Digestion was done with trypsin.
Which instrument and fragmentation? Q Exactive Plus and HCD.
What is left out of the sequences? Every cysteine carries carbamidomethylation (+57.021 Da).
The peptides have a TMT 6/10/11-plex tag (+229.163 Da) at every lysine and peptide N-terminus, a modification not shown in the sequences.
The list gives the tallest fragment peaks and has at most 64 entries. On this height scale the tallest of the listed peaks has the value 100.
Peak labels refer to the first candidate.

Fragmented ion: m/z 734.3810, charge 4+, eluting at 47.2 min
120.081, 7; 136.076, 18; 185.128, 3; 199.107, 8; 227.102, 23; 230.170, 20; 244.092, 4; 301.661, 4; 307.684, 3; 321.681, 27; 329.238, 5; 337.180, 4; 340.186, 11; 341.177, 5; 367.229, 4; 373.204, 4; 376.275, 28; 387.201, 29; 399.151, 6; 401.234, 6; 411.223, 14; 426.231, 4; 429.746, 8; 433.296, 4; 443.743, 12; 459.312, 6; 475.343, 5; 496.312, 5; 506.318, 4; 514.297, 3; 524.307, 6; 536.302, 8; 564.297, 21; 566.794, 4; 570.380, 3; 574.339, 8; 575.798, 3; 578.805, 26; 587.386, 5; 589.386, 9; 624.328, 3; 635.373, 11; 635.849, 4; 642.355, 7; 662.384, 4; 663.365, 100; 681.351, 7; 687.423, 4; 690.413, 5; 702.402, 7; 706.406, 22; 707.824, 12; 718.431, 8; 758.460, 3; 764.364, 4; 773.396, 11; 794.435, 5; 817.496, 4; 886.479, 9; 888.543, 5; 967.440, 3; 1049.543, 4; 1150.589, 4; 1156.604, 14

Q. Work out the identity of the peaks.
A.
- 376.275: y1 +K
- 475.343: y2 +V
- 589.386: y3 +N
- 718.431: y4 +E
- 817.496: y5 +V
- 367.229: b1 +H
- 624.328: b4 +DAA
- 681.351: b5 +G
- 341.177: b5^2
- 794.435: b6 +I
- 426.231: b7^2 +G
- 707.824: b12^2
- 764.364: b13^2 +I
- 967.440: b16^2 +YNE
- 120.081: imm F
- 136.076: imm Y
- 230.170: cleaved tag

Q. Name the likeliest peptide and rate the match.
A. HDAAGIGFDDADIYNEIAVENVK [99%]

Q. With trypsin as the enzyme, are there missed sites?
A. Missed sites: 0.

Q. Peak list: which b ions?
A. b1, b4, b5, b6, b7, b12, b13 and b16.

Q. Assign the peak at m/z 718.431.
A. m/z 718.431 corresponds to y4, i.e. the last 4 residues (ENVK), charge 1+.

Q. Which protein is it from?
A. Nucleoside deaminase (E8L03_15335, A0ABX6NNU7), residues 98 to 120.